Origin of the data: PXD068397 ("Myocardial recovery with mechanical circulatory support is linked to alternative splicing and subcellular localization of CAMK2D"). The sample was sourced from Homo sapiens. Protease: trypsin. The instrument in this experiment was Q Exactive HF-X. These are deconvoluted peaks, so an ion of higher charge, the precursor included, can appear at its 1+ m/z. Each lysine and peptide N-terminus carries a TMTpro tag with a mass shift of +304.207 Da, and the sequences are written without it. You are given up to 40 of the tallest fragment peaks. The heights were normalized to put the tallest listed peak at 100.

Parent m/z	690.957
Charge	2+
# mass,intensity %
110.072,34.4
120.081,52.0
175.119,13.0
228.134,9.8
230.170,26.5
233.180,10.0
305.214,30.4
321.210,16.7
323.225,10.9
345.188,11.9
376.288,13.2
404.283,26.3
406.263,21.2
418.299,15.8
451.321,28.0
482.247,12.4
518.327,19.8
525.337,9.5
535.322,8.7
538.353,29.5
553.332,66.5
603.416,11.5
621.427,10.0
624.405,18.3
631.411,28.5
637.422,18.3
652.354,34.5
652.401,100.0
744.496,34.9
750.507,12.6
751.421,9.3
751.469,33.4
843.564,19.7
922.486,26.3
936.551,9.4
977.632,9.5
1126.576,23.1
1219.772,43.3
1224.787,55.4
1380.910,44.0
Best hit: VNLLVSK (99%)
Modifications: only the fixed ones | Chemical formula: C51[13C]14H115N11[15N]4O16 | Calculated monoisotopic mass: 1379.8997 Da | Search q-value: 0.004 | Protein's organism: Homo sapiens | Order taken from the database: none
Marked peaks: 451.321 (y1 +K), 538.353 (y2 +S), 637.422 (y3 +V), 750.507 (y4 +L), 977.632 (y6 +NL), 404.283 (b1 +V), 518.327 (b2 +N), 631.411 (b3 +L), 744.496 (b4 +L), 843.564 (b5 +V), 376.288 (a1), 603.416 (a3), 1380.910 (precursor), 305.214 (tag ion)